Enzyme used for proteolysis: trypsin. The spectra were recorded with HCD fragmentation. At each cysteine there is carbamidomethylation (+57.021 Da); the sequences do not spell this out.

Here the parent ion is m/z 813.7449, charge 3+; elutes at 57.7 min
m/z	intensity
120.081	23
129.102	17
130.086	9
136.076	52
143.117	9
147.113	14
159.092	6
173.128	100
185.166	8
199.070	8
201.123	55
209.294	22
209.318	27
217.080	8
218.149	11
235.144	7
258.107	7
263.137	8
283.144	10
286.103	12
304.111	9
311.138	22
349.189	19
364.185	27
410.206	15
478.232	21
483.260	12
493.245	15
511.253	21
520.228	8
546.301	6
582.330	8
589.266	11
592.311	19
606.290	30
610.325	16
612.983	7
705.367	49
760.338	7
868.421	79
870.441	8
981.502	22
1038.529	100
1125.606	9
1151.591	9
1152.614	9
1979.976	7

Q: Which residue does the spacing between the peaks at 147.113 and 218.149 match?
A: The spacing of 71.036 matches alanine (A), whose residue mass is 71.037.

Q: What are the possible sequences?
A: TVYFVLFDSESIGIYVQEMAK, probability 99%

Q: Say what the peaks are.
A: 120.081 = imm F, 129.102 = y1-H2O, 130.086 = y1-NH3, 136.076 = imm Y, 147.113 = y1, 173.128 = a2, 199.070 = int. SE-H2O, 201.123 = b2, 217.080 = int. SE, 218.149 = y2, 235.144 = int. VY-CO, 258.107 = int. QE, 263.137 = int. VY, 283.144 = int. YF-CO, 286.103 = int. SES-H2O, 304.111 = int. SES, 311.138 = int. YF, 349.189 = y3, 364.185 = b3, 410.206 = int. VYF, 478.232 = y4, 483.260 = a4, 493.245 = b4-H2O, 511.253 = b4, 582.330 = a5, 589.266 = y5-NH3, 592.311 = b5-H2O, 606.290 = y5, 610.325 = b5, 868.421 = y7, 981.502 = y8, 1038.529 = y9

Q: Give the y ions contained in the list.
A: y1, y2, y3, y4, y5, y7, y8 and y9.

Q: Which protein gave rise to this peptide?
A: Core histone macro-H2A.1 (MACROH2A1, O75367), residues 345 to 365.

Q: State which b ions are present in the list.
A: b2, b3, b4 and b5.

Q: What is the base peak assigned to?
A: At m/z 173.128 the ion is a2, which denotes the first 2 residues (TV), charge 1+, minus CO.